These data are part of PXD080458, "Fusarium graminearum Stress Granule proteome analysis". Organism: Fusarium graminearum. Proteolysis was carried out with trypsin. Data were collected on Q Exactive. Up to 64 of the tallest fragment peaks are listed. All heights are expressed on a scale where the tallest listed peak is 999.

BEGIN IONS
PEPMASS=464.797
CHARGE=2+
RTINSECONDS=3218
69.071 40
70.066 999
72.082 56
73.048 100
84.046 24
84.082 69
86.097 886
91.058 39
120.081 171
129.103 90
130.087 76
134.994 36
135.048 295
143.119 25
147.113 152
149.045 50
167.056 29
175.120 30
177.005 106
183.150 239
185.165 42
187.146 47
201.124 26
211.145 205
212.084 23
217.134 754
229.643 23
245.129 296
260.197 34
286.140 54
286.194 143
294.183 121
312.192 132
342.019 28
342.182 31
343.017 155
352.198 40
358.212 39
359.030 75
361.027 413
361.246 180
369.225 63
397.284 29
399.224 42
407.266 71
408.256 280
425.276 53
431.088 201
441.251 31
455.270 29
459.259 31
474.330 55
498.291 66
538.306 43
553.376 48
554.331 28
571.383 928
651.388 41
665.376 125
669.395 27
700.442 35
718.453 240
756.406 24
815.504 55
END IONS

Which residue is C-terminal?
It is lysine (K).

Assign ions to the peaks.
147.113	y1
260.197	y2
361.246	y3
474.330	y4
571.383	y5
286.194	y5^2
718.453	y6
815.504	y7
408.256	y7^2
211.145	b2
358.212	b3
455.270	b4
669.395	b6
129.103	y1-H2O
130.087	y1-NH3
553.376	y5-H2O
700.442	y6-H2O
651.388	b6-H2O
183.150	a2
217.134	int. PF-CO
245.129	int. PF
294.183	int. PIT-H2O
312.192	int. PIT
342.182	int. PFP
425.276	int. PITI
459.259	int. FPIT
70.066	P immonium
84.082	K-NH3 immonium
86.097	L/I immonium
120.081	F immonium

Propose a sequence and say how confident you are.
LPFPITIK
How sure: very high, 99%

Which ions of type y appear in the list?
y1, y2, y3, y4, y5, y6 and y7.

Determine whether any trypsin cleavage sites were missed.
The peptide contains none.

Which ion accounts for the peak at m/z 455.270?
m/z 455.270 is b4: the first 4 residues (LPFP), charge 1+.

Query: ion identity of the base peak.
Peak m/z 70.066 -> P immonium: the immonium ion of proline.